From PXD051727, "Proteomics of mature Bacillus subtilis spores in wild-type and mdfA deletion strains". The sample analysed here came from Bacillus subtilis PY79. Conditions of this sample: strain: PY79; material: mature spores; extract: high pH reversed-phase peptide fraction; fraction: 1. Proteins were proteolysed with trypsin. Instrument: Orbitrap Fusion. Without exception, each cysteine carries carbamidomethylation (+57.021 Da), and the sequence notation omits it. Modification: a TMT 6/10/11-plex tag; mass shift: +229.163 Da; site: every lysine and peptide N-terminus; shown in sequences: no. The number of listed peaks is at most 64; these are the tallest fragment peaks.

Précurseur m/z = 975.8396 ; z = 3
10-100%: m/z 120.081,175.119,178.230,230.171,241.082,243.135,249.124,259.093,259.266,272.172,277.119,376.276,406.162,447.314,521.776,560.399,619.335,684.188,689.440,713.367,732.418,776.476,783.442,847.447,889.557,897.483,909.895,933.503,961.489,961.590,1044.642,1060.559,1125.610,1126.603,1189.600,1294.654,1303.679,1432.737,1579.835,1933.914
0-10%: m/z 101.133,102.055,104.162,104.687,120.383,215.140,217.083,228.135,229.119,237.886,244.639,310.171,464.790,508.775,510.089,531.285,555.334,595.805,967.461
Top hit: M(ox)LELDNVELEFEEEALSEIAK
Confidence in the match: firm, 99%
Lower-ranked matches: none in contention
Modifications: oxidation on M1 | Calculated mass: 2924.4982 Da | Bond coverage: 12 of 20 | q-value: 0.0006 | Protein: ATP-dependent Clp protease ATP-binding subunit ClpX (clpX, P50866) | Location: 334-354 | Precursor neutral mass: 2924.497 Da | Order taken from the database: M1-E3, L9-A15
Fragment matches:
m/z 102.055: imm. E
m/z 120.081: imm. F
m/z 215.140: int. LE-CO
m/z 217.083: int. SE
m/z 229.119: int. LD
m/z 230.171: intact tag
m/z 241.082: int. EE-H2O
m/z 243.135: int. LE
m/z 249.124: int. EF-CO
m/z 259.093: int. EE
m/z 277.119: int. EF
m/z 376.276: y1
m/z 406.162: int. EFE
m/z 447.314: y2
m/z 555.334: b3-CH4SO
m/z 560.399: y3
m/z 619.335: b3
m/z 689.440: y4
m/z 732.418: b4
m/z 776.476: y5
m/z 783.442: b5-CH4SO
m/z 847.447: b5
m/z 889.557: y6
m/z 961.489: b6
m/z 1060.559: b7
m/z 1125.610: b8-CH4SO
m/z 1189.600: b8